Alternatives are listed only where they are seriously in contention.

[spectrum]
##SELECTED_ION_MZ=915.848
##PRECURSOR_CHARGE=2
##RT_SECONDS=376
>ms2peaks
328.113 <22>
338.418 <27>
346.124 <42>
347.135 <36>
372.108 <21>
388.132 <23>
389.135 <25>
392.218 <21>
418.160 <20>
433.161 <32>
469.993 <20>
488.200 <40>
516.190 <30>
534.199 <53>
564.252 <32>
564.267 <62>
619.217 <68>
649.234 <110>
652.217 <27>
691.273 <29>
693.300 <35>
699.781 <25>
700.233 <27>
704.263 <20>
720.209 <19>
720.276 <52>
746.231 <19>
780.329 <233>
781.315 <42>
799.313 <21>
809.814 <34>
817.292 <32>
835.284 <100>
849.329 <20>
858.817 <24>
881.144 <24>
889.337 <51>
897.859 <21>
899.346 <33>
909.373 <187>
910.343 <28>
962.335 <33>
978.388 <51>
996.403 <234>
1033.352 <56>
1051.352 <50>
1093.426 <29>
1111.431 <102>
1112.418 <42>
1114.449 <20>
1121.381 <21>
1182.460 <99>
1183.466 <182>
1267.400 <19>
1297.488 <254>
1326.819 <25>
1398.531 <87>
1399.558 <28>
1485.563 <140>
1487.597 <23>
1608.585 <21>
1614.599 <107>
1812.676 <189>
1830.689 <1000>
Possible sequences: {"DTESTDADSESEGDSTGK": "99%"}
Formula: C68H107N19O40 | Calculated mass: 1829.6923 Da | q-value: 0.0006 | Protein: Cylicin-1 (Cylc1, A0A1B0GR13) | Position in protein: 451-468 | Measured neutral mass: 1829.681 Da | Order not shown by the fragments: D1-T2, G13-D14, S15-K18
Annotated peaks: p at 1830.689; y13 at 1297.488; y10 at 996.403; y8 at 780.329; y9 at 909.373; y15 at 1485.563; b6 at 649.234; y16 at 1614.599; y11 at 1111.431; b8 at 835.284; y12 at 1182.460; y14 at 1398.531; y6 at 564.267; b10-H2O at 1033.352; b5 at 534.199; b7 at 720.276; y10-H2O at 978.388; b10 at 1051.352; b3 at 346.124; y7 at 693.300; b8-H2O at 817.292; b4 at 433.161; b5-H2O at 516.190; y14-NH3^2 at 691.273; y11-H2O at 1093.426; y14^2 at 699.781; b3-H2O at 328.113; y16-NH3^2 at 799.313; y4 at 392.218; y17-H2O^2 at 849.329

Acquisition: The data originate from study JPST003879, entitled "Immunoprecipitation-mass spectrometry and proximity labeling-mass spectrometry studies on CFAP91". The sample under study is from Mus musculus. The study asks which proteins interact with or lie close to the radial spoke 3 protein CFAP91 in mouse testis and sperm. Testis lysates from wild-type mice and from Cfap91 knockout mice rescued with a CFAP91-BioID2-3xFLAG transgene were immunoprecipitated with anti-FLAG. Sperm from the same genotypes were biotin-labelled and streptavidin pull-downs were analysed by LC-MS/MS. Sample conditions: method: nanoLC-MS/MS, timsTOF Pro. Digestion enzyme: trypsin.